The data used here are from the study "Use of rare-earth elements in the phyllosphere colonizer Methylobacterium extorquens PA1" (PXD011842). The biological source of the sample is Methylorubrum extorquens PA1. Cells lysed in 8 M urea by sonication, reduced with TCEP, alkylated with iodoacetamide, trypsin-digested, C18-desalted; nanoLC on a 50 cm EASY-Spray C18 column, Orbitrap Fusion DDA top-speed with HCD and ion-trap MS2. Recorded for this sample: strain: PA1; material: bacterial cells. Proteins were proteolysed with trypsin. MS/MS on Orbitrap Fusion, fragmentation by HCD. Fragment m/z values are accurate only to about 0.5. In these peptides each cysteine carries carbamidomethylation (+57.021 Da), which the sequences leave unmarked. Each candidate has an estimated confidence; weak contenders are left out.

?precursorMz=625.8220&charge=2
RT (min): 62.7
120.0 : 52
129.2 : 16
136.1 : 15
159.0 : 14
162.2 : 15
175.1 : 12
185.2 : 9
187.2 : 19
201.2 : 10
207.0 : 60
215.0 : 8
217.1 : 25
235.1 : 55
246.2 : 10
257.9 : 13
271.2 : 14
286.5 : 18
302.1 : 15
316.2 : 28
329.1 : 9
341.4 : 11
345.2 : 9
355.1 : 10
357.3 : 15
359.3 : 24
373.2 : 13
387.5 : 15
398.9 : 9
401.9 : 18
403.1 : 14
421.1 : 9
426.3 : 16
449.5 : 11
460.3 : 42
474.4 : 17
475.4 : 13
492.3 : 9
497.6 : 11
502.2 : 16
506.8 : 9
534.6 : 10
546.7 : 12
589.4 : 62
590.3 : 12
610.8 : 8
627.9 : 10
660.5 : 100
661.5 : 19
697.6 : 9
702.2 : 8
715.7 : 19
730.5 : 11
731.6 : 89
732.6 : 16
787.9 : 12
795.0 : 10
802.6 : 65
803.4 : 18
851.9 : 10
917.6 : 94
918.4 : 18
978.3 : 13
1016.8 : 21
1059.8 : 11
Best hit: FSVDAAAETLAR, high
Modifications: none
Monoisotopic mass: 1249.6303 Da
Bond coverage: 10 of 11
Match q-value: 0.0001
Precursor neutral mass: 1249.629 Da
Fragment matches:
175.1: y1
207.0: a2
217.1: b2-H2O
235.1: b2
246.2: y2
316.2: b3-H2O
359.3: y3
401.9: y8²⁺
449.5: b4
460.3: y4
492.3: a5
589.4: y5
590.3: y5+i
660.5: y6
661.5: y6+i
731.6: y7
732.6: y7+i
802.6: y8
803.4: y8+i
917.6: y9
1016.8: y10